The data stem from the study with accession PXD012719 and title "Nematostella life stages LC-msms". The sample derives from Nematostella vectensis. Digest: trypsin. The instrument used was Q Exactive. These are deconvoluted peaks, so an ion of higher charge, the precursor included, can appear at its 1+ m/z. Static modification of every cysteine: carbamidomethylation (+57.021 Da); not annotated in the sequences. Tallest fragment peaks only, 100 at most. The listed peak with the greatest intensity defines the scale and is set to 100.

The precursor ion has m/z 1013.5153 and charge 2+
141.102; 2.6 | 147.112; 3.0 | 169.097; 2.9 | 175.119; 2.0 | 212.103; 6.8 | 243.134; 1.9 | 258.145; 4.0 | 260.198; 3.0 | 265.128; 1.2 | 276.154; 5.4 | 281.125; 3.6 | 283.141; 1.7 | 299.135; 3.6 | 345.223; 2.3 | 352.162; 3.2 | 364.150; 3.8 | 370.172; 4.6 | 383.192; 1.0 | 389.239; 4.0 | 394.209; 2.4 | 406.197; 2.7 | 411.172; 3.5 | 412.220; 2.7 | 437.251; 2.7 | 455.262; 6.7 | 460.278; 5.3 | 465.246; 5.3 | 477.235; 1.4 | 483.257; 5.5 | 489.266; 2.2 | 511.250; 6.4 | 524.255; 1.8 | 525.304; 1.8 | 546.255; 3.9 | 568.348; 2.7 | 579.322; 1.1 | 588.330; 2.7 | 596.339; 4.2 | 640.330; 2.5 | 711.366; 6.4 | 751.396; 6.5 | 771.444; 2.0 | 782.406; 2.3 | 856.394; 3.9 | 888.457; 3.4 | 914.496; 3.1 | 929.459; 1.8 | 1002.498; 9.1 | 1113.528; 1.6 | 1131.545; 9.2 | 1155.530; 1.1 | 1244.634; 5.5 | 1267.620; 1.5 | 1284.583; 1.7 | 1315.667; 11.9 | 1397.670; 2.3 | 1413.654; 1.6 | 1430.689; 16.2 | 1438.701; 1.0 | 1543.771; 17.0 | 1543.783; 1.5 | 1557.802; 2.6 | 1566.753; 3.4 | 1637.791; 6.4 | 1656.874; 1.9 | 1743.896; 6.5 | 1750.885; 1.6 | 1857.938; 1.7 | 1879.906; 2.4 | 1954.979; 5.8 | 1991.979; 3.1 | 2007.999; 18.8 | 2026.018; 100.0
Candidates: {"APNSLLDALENHYQALEK": "99%"}
Molecular formula: C89H140N24O30 | Protein match: ENTH domain-containing protein (NEMVEDRAFT_v1g129323, A7SS13) | Residues: 181-198 | Species: Nematostella vectensis | Observed mass: 2025.016 Da | Residues the ladder does not order: none
Annotated peaks:
- 2026.02: precursor
- 1543.77: y13
- 1430.69: y12
- 1315.67: y11
- 1131.55: y9
- 1002.50: y8
- 212.10: PN internal
- 455.26: a5
- 751.40: y6
- 1743.90: y15
- 711.37: b7
- 1637.79: b15
- 1954.98: y17
- 483.26: b5
- 1244.63: y10
- 276.15: y2
- 460.28: y4
- 465.25: b5-H2O
- 370.17: b4
- 596.34: b6
- 258.15: y2-H2O
- 389.24: y3
- 299.14: PNS internal
- 281.13: PNS-H2O internal
- 1566.75: b14
- 888.46: y7
- 352.16: b4-H2O
- 147.11: y1
- 169.10: b2
- 568.35: a6
- 588.33: y5
- 412.22: PNSL internal
- 141.10: a2
- 640.33: PNSLLD internal
- 1879.91: b17
- 782.41: b8
- 1656.87: y14
- 243.13: LE internal
- 929.46: y16^2
- 525.30: PNSLL internal
- 283.14: b3
- 1857.94: y16
- 1750.89: b16
- 1113.53: y9-H2O
- 1413.65: y12-NH3
- 265.13: b3-H2O
- 579.32: b6-NH3
- 1438.70: b13